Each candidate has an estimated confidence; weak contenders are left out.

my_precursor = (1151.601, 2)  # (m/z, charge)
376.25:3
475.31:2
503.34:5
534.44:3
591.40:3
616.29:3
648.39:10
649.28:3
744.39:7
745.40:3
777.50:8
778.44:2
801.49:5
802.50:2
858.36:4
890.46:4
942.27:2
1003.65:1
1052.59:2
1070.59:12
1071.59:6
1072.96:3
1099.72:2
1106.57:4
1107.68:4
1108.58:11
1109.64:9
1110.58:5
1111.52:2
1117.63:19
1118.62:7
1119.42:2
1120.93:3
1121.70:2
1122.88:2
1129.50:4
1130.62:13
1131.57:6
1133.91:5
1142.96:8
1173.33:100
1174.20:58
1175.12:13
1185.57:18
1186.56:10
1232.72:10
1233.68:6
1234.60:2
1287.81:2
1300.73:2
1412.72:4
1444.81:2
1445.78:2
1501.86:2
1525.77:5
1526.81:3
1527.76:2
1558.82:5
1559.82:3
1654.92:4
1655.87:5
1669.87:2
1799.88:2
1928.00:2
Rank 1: (tmt)-SGELQGGPDDNLIEGGGTK(tmt)
Confidence: confident, 99%
PTMs: a TMT 6/10/11-plex tag on the N-terminus and a TMT 6/10/11-plex tag on K19; Calculated mass: 2301.1854 Da
Ions assigned: y1 +K(tmt) 376.25, y3 +GT 534.44, y4 +G 591.40, y5 +G 648.39, y6 +E 777.50, y7 +I 890.46, y8 +L 1003.65, y9 +N 1117.63, y10 +D 1232.72, y12 +PD 1444.81, y13 +G 1501.86, y14 +G 1558.82, b3 +(tmt)-SGE 503.34, b4 +L 616.29, b5 +Q 744.39, b6 +G 801.49, b7 +G 858.36, b9 +PD 1070.59, b10 +D 1185.57, b12 +NL 1412.72, b13 +I 1525.77, b14 +E 1654.92, y9-H2O 1099.72, y15-NH3 1669.87, b9-H2O 1052.59, a3 475.31, parent-H2O^2 1142.96, y5 iso1 649.28, b5 iso1 745.40, y6 iso1 778.44, b6 iso1 802.50, b9 iso1 1071.59, y9 iso1 1118.62, b10 iso1 1186.56, y10 iso1 1233.68, y12 iso1 1445.78, b13 iso1 1526.81, y14 iso1 1559.82, b14 iso1 1655.87

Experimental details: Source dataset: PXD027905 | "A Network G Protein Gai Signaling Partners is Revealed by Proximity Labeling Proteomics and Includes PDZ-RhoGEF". Organism of origin: Homo sapiens. Proteins were cut into peptides with trypsin. Fragmentation: CID; instrument: Orbitrap Fusion. Fragment masses are of low resolution, good to about 0.5 m/z.